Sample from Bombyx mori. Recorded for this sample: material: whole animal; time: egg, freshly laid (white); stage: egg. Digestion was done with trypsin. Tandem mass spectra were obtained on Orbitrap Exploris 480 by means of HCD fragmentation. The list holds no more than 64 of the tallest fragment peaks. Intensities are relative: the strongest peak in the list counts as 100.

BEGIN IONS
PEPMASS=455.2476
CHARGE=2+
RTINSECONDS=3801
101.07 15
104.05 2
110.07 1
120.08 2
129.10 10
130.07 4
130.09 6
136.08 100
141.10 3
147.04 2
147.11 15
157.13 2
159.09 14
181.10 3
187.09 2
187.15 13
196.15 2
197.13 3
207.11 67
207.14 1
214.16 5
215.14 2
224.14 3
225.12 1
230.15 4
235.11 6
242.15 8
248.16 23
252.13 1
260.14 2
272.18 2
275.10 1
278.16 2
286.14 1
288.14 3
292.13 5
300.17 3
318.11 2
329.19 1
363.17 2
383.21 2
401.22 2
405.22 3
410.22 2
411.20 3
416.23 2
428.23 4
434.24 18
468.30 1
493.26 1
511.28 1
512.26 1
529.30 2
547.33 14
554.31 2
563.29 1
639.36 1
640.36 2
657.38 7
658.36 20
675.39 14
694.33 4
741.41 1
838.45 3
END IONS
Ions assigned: 147.11 y1 +K; 248.16 y2 +T; 434.24 y3 +W; 547.33 y4 +L; 675.39 y5 +Q; 838.45 y6 +Y; 235.11 b2 +AY; 363.17 b3 +Q; 129.10 y1-H2O; 130.09 y1-NH3; 230.15 y2-H2O; 416.23 y3-H2O; 657.38 y5-H2O; 658.36 y5-NH3; 329.19 y5-H2O++; 207.11 a2; 214.16 QL-CO internal; 242.15 QL internal; 260.14 WT-CO internal; 272.18 LW-CO internal; 288.14 WT internal; 292.13 YQ internal; 300.17 LW internal; 401.22 LWT internal; 405.22 YQL internal; 428.23 QLW internal; 101.07 immonium Q; 136.08 immonium Y; 159.09 immonium W
Best candidate: AYQLWTK
Confidence: 99%
Modified residues: none
Theoretical neutral mass: 908.4756 Da
Mass error: +5.5 ppm
Intensity explained: 83%
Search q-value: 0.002
Measured neutral mass: 908.481 Da
Peptide ends: one end was not made by the enzyme
Order taken from the database: none